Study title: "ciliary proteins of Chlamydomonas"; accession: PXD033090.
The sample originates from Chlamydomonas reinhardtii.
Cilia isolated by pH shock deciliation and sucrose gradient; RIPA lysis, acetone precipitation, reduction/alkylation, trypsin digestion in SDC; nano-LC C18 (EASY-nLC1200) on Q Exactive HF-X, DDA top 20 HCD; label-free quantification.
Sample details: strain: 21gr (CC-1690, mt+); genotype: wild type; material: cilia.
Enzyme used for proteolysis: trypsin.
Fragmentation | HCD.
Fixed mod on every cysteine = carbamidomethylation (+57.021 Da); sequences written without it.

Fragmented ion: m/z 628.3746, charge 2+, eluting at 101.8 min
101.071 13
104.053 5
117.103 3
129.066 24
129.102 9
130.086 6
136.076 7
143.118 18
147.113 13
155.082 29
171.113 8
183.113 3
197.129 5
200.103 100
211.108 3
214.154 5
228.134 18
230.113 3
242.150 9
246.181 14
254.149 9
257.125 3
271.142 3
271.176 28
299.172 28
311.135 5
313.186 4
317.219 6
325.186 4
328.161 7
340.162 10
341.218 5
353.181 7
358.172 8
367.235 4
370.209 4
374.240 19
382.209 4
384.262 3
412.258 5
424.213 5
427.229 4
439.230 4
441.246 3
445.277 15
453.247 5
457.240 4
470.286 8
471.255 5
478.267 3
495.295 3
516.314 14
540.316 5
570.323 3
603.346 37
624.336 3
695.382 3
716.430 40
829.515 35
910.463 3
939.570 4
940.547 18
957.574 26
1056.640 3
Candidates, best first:
- GAAVQLLSAAGAVK (high)
Modifications: none
Formula: C55H98N16O17
Monoisotopic mass: 1254.7296 Da
Precursor mass error: +4.0 ppm
Share of listed intensity explained: 77%
Bond coverage: 12 of 13
Measured neutral mass: 1254.735 Da
Peptide ends: one end was not made by the enzyme
Residues the ladder does not order: G1-A2
Peak identities:
101.071 13 a2
104.053 5 unassigned
117.103 3 unassigned
129.066 24 b2
129.102 9 y1-H2O
130.086 6 y1-NH3
136.076 7 unassigned
143.118 18 internal-AV-CO
147.113 13 y1
155.082 29 unassigned
171.113 8 internal-AV
183.113 3 unassigned
197.129 5 unassigned
200.103 100 b3
211.108 3 unassigned
214.154 5 internal-QL-CO
228.134 18 internal-VQ
230.113 3 internal-SAA
242.150 9 internal-QL
246.181 14 y2
254.149 9 unassigned
257.125 3 unassigned
271.142 3 internal-AAGA
271.176 28 a4
299.172 28 b4
311.135 5 unassigned
313.186 4 unassigned
317.219 6 y3
325.186 4 unassigned
328.161 7 unassigned
340.162 10 unassigned
341.218 5 internal-VQL
353.181 7 unassigned
358.172 8 unassigned
367.235 4 unassigned
370.209 4 internal-AAVQ
374.240 19 y4
382.209 4 unassigned
384.262 3 unassigned
412.258 5 internal-AVQL
424.213 5 unassigned
427.229 4 b5
439.230 4 unassigned
441.246 3 unassigned
445.277 15 y5
453.247 5 unassigned
457.240 4 unassigned
470.286 8 y10-H2O²⁺
471.255 5 unassigned
478.267 3 unassigned
495.295 3 unassigned
516.314 14 y6
540.316 5 b6
570.323 3 unassigned
603.346 37 y7
624.336 3 unassigned
695.382 3 unassigned
716.430 40 y8
829.515 35 y9
910.463 3 unassigned
939.570 4 y10-H2O
940.547 18 y10-NH3
957.574 26 y10
1056.640 3 y11